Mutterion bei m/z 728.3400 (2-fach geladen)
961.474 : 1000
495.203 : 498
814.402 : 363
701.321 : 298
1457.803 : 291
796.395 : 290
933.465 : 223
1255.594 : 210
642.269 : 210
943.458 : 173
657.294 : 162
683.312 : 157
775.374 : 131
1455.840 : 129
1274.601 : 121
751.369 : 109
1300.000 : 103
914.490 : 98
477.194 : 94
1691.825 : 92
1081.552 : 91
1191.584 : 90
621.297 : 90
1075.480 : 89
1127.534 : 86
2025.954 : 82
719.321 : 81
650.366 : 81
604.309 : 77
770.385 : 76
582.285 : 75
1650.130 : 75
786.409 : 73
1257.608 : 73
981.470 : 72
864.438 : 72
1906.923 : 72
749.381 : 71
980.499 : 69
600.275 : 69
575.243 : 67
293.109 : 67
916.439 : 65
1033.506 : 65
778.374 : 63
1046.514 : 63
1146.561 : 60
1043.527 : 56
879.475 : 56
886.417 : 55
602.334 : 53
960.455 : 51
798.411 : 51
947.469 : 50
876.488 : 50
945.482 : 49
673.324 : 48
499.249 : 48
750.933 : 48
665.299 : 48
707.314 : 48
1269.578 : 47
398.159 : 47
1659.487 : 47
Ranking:
- SVFEHTIFPSEY | 99%
Calculated mass: 1454.6718 Da | Error: -4.4 ppm | Bond coverage: 7 of 11 | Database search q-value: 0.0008 | Source protein: Nck-associated protein 1-like (NCKAP1L, P55160) | Neutral mass: 1454.665 Da
Peak annotations:
ion	m/z
y3+	398.159
y4+	495.203
y5+	642.269
y10+	1269.578
b5+	600.275
b6+	701.321
b7+	814.402
b8+	961.474
b11+	1274.601
y2-H2O+	293.109
y4-H2O+	477.194
b6-H2O+	683.312
b7-H2O+	796.395
b8-H2O+	943.458
b10-H2O+	1127.534
a6+	673.324
a7+	786.409
precursor-H2O++	719.321

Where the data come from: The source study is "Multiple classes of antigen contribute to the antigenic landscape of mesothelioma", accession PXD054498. Organism of origin: Homo sapiens. Sample details: material: pleural effusion cells; clinical group: epithelioid malignant pleural mesothelioma; extract: HLA class I peptides (W6/32 immunoprecipitation). These peptides were analyzed without prior protease digestion. Mass spectrometer: Bruker Daltonics timsTOF series.